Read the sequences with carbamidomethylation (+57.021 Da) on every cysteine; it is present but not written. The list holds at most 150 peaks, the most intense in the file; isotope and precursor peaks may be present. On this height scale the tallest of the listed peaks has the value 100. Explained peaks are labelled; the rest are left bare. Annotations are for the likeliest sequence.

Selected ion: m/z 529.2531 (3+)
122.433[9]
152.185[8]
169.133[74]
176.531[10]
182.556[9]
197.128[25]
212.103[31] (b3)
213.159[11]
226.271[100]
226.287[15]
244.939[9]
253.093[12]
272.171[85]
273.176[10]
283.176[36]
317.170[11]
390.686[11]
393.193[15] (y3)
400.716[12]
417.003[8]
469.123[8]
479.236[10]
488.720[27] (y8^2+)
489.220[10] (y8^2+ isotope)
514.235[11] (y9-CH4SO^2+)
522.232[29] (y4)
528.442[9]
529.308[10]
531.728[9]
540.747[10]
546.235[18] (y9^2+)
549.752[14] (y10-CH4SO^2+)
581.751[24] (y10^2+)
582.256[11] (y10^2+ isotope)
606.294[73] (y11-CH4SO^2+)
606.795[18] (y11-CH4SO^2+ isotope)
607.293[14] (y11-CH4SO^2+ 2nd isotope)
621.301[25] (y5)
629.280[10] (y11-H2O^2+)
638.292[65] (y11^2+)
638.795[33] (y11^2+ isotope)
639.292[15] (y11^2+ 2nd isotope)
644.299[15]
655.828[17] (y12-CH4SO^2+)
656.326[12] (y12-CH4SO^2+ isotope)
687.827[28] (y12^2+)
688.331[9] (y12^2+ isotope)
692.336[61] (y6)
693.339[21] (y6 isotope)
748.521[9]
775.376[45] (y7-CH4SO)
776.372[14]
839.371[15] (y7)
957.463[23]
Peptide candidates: {"GGPVLADHM(ox)AVESMR": 0.99}
Monoisotopic mass: 1584.7388 Da; Error: -0.9 ppm; Cleavages seen: 10 of 14; Source protein: Uncharacterized protein (CHLRE_03g165950v5, A8IFD3); Residues: 235-249; Taxon: Chlamydomonas reinhardtii; Order not fixed by the main ion series: G1-P3, S13-R15

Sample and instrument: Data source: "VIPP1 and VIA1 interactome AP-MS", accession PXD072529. Organisms in this study: Synechocystis sp. PCC 6803 and Chlamydomonas reinhardtii. Recorded for this sample: extract: co-immunoprecipitation eluate, in-gel trypsin digest. For digestion, trypsin was used. Fragment ions were generated by HCD.